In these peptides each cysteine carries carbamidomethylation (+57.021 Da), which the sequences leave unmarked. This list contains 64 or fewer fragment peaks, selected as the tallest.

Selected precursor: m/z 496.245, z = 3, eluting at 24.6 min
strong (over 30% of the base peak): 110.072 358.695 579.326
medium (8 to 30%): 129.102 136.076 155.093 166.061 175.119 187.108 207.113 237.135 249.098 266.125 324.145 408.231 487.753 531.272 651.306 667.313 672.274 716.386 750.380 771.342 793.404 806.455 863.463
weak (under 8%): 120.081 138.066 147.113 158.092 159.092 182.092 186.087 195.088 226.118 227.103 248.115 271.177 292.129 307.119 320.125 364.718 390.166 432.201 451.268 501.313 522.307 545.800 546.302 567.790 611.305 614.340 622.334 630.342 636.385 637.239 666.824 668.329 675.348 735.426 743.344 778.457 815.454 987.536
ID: HQSFGDVHGAYIR
Reliability: 0.99
PTMs: none
From protein: Tellurium resistance protein (terE, Q0RNC4)
Organism: Frankia alni
Measured neutral mass: 1485.713 Da
Order not fixed by the main ion series: H1-Q2, F4-D6, Y11-I12
Ion assignments:
ion	m/z
y1	175.119
y3	451.268
y4	522.307
y5	579.326
y6	716.386
y6^2+	358.695
y7	815.454
y7^2+	408.231
y10^2+	567.790
y11^2+	611.305
b2	266.125
b6	672.274
b7	771.342
y1-17	158.092
y2-17	271.177
y12-17^2+	666.824
b2-18	248.115
b2-17	249.098
a7	743.344
HG internal	195.088
VH internal	237.135
SFG internal	292.129
FGD internal	320.125
imm(H)	110.072
imm(F)	120.081
imm(Y)	136.076

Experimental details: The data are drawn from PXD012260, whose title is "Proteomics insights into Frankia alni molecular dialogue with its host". Origin (species): Frankia alni ACN14a. Experimental condition: strain: ACN14a. Protein cleavage by trypsin. For these measurements the instrument was Q Exactive.